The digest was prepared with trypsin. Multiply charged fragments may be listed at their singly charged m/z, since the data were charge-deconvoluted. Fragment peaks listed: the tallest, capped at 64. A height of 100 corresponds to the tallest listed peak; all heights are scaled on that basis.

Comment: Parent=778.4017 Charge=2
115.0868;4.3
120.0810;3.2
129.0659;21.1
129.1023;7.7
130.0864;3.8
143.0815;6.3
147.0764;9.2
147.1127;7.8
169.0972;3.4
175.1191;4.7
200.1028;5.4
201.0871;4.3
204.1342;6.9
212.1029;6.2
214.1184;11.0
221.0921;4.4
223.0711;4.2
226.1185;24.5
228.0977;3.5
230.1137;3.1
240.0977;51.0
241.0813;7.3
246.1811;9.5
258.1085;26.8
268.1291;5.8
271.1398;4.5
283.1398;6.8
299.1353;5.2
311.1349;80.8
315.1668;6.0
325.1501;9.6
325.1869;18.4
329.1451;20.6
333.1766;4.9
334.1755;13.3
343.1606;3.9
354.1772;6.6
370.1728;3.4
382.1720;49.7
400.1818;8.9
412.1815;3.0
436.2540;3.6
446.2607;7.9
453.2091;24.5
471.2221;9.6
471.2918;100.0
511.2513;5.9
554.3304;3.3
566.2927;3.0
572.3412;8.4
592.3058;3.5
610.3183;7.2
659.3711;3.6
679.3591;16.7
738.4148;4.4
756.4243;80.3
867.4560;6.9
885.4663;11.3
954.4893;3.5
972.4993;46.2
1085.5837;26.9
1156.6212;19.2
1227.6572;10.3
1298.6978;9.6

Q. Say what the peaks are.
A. 147.1127 (y1 +K) | 246.1811 (y2 +V) | 471.2918 (y4 +PQ) | 572.3412 (y5 +T) | 659.3711 (y6 +S) | 756.4243 (y7 +P) | 885.4663 (y8 +E) | 972.4993 (y9 +S) | 1085.5837 (y10 +L) | 1156.6212 (y11 +A) | 1227.6572 (y12 +A) | 1298.6978 (y13 +A) | 258.1085 (b2 +EQ) | 329.1451 (b3 +A) | 400.1818 (b4 +A) | 471.2221 (b5 +A) | 129.1023 (y1-H2O) | 130.0864 (y1-NH3) | 554.3304 (y5-H2O) | 738.4148 (y7-H2O) | 867.4560 (y8-H2O) | 954.4893 (y9-H2O) | 240.0977 (b2-H2O) | 241.0813 (b2-NH3) | 311.1349 (b3-H2O) | 382.1720 (b4-H2O) | 453.2091 (b5-H2O) | 566.2927 (b6-H2O) | 230.1137 (a2) | 115.0868 (AA-CO internal) | 143.0815 (AA internal) | 200.1028 (QA internal) | 214.1184 (AAA internal) | 226.1185 (PQ internal) | 271.1398 (QAA internal) | 325.1869 (PQV internal) | 511.2513 (PSTPQ internal) | 610.3183 (PSTPQV internal)

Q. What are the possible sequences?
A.
1. EQAAALSEPSTPQVK | confident

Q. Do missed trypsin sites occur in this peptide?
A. Missed sites: 0.

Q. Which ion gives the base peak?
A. m/z 471.2918 represents y4, namely the last 4 residues (PQVK), charge 1+.

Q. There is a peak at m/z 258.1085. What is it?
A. m/z 258.1085: b2, the first 2 residues (EQ), charge 1+.

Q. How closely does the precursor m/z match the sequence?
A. The computed m/z is 778.4018; the error is therefore -0.1 ppm.